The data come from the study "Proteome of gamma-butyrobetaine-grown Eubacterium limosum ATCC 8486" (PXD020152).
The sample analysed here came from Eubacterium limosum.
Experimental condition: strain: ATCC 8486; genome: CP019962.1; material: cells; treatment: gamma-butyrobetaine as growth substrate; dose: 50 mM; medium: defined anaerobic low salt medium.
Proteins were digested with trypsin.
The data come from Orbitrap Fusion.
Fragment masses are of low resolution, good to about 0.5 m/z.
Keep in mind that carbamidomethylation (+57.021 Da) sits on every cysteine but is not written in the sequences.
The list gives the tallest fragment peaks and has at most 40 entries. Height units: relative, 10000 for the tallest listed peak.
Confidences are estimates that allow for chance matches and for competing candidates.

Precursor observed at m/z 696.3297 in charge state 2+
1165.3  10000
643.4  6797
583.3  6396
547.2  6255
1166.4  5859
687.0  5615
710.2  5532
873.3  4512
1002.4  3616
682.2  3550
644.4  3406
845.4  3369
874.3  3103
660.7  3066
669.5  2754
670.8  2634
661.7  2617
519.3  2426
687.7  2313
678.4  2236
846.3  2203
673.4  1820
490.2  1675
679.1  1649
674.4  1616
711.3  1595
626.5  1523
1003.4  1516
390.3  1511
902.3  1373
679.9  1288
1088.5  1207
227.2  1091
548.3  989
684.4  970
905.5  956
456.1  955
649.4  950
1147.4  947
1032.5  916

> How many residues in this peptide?
Residue count: 11.

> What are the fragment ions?
490.2 is y4, 547.2 is y5, 710.2 is y6, 873.3 is y7, 1002.4 is y8, 1165.3 is y9, 583.3 is y9++, 227.2 is b2, 390.3 is b3, 519.3 is b4, 682.2 is b5, 845.4 is b6, 902.3 is b7, 1088.5 is b9, 1147.4 is y9-H2O, 687.0 is precursor-H2O++, 548.3 is y5 isotope, 711.3 is y6 isotope, 846.3 is b6 isotope, 874.3 is y7 isotope, 1003.4 is y8 isotope, 1166.4 is y9 isotope

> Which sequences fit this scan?
IIYEYYGGEER (0.99)

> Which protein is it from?
Exopolyphosphatase (B2M23_20365, A0AAC9QYN0), residues 90 to 100; the same sequence is also encoded elsewhere (other genes: 1).

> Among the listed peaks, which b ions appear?
b2, b3, b4, b5, b6, b7 and b9.

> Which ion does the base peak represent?
The signal at m/z 1165.3 is annotated y9: the last 9 residues (YEYYGGEER), charge 1+.